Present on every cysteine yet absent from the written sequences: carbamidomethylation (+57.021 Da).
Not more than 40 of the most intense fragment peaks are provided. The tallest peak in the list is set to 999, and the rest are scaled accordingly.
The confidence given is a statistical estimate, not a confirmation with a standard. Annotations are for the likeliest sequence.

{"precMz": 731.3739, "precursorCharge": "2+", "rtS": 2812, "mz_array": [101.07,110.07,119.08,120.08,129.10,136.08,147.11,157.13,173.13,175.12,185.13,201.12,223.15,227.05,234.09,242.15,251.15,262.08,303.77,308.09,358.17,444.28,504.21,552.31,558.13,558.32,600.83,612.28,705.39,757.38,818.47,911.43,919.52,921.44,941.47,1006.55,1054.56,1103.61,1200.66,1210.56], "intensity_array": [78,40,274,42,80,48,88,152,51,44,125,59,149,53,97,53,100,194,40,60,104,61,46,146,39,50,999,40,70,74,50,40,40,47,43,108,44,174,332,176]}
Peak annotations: y1 +K at 147.11; y4 +PSL at 444.28; y5 +N at 558.32; y6 +F at 705.39; y7 +L at 818.47; y8 +T at 919.52; y9 +S at 1006.55; y10 +P at 1103.61; y10++ at 552.31; y11 +P at 1200.66; y11++ at 600.83; b2 +TC at 262.08; y1-H2O at 129.10; a2 at 234.09; internal SL-CO at 173.13; internal SL at 201.12; Imm-F at 120.08
Sequence: TCPPSTLFNPSLK
Assignment confidence: confident
Other possibilities: none
Modified residues: only the fixed ones
Formula: C65H104N16O20S
Monoisotopic mass: 1460.7334 Da
Explained intensity: 59%
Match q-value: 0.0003
Measured neutral mass: 1460.733 Da
Order taken from the database: T1-C2, P10-L12

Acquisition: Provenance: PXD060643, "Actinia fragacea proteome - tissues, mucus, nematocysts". The sample material stems from Actinia fragacea. Sample details: extract: SDT buffer protein extract, trypsin digest. Proteins were subjected to digestion with trypsin. The mass spectrometer was Q Exactive HF.